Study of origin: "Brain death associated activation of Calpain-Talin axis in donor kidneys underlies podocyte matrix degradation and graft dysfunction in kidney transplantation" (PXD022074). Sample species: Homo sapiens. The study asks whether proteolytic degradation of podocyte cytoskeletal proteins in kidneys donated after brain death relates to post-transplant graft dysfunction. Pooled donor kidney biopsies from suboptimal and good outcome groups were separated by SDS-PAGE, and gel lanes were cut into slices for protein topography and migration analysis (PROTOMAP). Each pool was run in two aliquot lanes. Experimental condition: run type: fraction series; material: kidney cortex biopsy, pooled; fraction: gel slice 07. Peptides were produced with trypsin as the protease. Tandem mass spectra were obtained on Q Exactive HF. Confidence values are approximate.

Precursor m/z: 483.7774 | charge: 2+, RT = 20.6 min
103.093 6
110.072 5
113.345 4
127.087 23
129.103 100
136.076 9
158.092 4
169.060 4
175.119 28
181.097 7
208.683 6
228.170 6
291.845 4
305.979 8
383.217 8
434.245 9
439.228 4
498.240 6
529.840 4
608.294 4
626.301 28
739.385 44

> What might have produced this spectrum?
- VKIQDAHR, secure, 99%

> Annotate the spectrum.
175.119 y(1) | 383.217 y(3) | 498.240 y(4) | 626.301 y(5) | 739.385 y(6) | 434.245 y(7)^2+ | 228.170 b(2) | 158.092 y(1)-NH3 | 608.294 y(5)-H2O | 110.072 immonium H